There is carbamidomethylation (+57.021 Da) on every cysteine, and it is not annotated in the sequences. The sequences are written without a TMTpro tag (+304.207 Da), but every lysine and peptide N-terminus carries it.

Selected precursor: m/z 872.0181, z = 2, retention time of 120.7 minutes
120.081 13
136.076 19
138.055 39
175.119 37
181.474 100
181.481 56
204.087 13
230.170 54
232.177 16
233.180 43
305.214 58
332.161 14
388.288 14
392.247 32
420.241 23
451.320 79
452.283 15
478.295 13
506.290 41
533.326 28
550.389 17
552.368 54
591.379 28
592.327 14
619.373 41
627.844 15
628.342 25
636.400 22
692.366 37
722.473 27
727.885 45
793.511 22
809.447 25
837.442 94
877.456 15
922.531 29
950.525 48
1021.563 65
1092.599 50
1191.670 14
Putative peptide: SNIW(+31.99)LAAVTK
Posterior probability: 0.90
Modified residues: dioxidation on W4
Chemical formula: C67[13C]14H133N15[15N]4O22
Backbone bonds with an ion: 9 of 9
Peak annotations:
b4 837.442
y1 451.320
b6 1021.563
intact tag 305.214
y2 552.368
b7 1092.599
b5 950.525
b2 506.290
b3 619.373
b1 392.247
a5 922.531
a3 591.379
y4 722.473
a4 809.447
y5 793.511
b8 1191.670
int(IW(+31.99)) 332.161
a2 478.295

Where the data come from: Species in the dataset: Homo sapiens and Mus musculus. The sample: run type: fraction series; material: hippocampus; tmt channels: wild type and Crbn knockout mice (4 each); fraction: 14. Proteins were cut into peptides with trypsin. Tandem mass spectra were obtained on Orbitrap Eclipse by means of HCD fragmentation.